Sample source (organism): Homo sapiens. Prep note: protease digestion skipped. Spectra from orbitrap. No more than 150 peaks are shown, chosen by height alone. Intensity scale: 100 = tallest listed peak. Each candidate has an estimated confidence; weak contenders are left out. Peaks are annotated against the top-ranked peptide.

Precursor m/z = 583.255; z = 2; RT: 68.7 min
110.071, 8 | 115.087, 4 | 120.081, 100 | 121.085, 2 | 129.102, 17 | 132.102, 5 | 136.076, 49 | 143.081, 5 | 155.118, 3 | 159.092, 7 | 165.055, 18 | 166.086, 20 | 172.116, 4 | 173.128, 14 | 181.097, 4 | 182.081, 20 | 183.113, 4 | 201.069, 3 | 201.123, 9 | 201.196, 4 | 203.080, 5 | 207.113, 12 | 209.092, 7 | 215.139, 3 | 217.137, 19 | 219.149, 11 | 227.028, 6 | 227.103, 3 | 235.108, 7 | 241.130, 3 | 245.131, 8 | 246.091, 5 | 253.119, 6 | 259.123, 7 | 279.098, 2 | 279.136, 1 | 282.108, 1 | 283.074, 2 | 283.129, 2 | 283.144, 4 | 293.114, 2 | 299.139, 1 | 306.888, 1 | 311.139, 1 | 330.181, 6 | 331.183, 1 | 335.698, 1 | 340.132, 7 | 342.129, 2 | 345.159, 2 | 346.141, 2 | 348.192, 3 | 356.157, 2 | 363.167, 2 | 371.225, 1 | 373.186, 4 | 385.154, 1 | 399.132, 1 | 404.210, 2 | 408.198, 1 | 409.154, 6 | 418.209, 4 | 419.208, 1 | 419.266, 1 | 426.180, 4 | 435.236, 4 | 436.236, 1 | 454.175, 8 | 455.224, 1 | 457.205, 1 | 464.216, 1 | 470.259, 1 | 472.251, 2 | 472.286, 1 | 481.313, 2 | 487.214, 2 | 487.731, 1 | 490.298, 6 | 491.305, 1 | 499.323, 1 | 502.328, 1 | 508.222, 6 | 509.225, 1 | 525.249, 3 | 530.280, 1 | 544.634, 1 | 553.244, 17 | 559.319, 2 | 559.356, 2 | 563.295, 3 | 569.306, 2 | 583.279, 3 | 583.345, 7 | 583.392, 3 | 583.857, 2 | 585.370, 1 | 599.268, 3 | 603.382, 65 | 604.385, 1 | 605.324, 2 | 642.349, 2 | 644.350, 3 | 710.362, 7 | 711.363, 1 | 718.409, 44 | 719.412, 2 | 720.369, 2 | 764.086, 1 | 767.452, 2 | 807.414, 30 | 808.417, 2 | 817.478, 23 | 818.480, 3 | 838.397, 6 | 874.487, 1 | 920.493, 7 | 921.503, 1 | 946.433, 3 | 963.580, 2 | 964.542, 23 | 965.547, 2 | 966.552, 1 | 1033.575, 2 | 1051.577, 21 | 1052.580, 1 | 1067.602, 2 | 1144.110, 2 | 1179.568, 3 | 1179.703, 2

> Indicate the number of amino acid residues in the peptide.
Its length is 10 residues.

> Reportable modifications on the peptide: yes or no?
Yes, it bears cyclisation to pyroglutamate on the N-terminus.

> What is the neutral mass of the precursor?
Neutral mass = 2 × (m/z − 1.00728) = 1164.495 Da.

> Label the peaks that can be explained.
166.086: y1 +F; 253.119: y2 +S; 209.092: b2 +(-17.03)-QP; 340.132: b3 +M; 454.175: b4 +N; 553.244: b5 +V; 235.108: y2-H2O; 363.167: y3-H2O; 464.216: y4-H2O; 181.097: a2; 426.180: a4; 525.249: a5; 345.159: int MNV; 120.081: Imm-F; 121.085: Imm-F isotope

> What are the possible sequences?
(-17.03)-QPMNVMTQSF
Reliability: 99%
Alternatives: none
Likely also present: LSFVDTRTLL [z=2] - 132.102: y1; 201.123: b2; 348.192: b3; 603.382: y5; 718.409: y6; 817.478: y7; 964.542: y8; 1051.577: y9